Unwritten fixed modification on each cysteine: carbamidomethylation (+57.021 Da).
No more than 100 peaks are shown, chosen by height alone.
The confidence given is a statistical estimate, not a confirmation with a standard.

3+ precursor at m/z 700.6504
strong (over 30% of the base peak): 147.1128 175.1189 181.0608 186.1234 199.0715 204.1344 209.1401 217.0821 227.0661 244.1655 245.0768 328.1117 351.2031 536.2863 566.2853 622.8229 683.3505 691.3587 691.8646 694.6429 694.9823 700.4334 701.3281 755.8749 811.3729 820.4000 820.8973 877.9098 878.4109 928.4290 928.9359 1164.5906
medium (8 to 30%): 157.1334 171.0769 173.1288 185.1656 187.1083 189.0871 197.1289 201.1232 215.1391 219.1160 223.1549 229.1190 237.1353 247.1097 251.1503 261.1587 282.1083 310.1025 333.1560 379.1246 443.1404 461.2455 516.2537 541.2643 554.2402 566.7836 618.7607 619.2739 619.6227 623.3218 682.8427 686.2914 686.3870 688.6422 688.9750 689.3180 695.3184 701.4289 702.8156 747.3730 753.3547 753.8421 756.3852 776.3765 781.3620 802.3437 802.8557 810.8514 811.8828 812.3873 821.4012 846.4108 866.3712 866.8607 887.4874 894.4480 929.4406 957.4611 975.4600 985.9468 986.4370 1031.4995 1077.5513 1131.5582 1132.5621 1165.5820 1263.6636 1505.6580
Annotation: 147.1128 is y1 +K, 204.1344 is y2 +G, 351.2031 is y3 +F, 536.2863 is y5 +GQ, 683.3505 is y6 +F, 846.4108 is y7 +Y, 975.4600 is y8 +E, 1131.5582 is y9 +R, 566.2853 is y9^2+, 622.8229 is y10^2+ +L, 691.3587 is y11^2+ +H, 755.8749 is y12^2+ +E, 820.4000 is y13^2+ +E, 877.9098 is y14^2+ +D, 928.4290 is y15^2+ +T, 985.9468 is y16^2+ +D, 245.0768 is b2 +ED, 186.1234 is y2-H2O, 187.1083 is y2-NH3, 682.8427 is y11-NH3^2+, 227.0661 is b2-H2O, 328.1117 is b3-H2O, 443.1404 is b4-H2O, 554.2402 is b9-H2O^2+, 618.7607 is b10-H2O^2+, 802.3437 is b13-H2O^2+, 866.3712 is b14-H2O^2+, 866.8607 is b14-NH3^2+, 217.0821 is a2, 694.6429 is p-H2O^3+, 223.1549 is int HL-CO, 251.1503 is int HL, 333.1560 is int FGQ, 566.7836 is y9^2+ isotope, 623.3218 is y10^2+ isotope, 691.8646 is y11^2+ isotope, 694.9823 is p-H2O^3+ isotope, 695.3184 is p-H2O^3+ 2nd isotope, 820.8973 is y13^2+ isotope, 821.4012 is y13^2+ 2nd isotope, 878.4109 is y14^2+ isotope, 928.9359 is y15^2+ isotope, 929.4406 is y15^2+ 2nd isotope, 1132.5621 is y9 isotope
First choice: EDTDEEHLREYFGQFGK
Confidence: 0.99
Modified residues: none; Formula: C92H130N24O33; Calculated mass: 2098.9232 Da; Explained intensity: 55%; Protein: Heterogeneous nuclear ribonucleoprotein A1a isoform X1 (hnrnpa1a, A0A8M9QHJ0); Organism: Danio rerio; Measured neutral mass: 2098.929 Da

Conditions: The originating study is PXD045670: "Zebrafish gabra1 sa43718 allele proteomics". The sample was sourced from Danio rerio. Digested with trypsin. Tandem mass spectra were obtained on Q Exactive.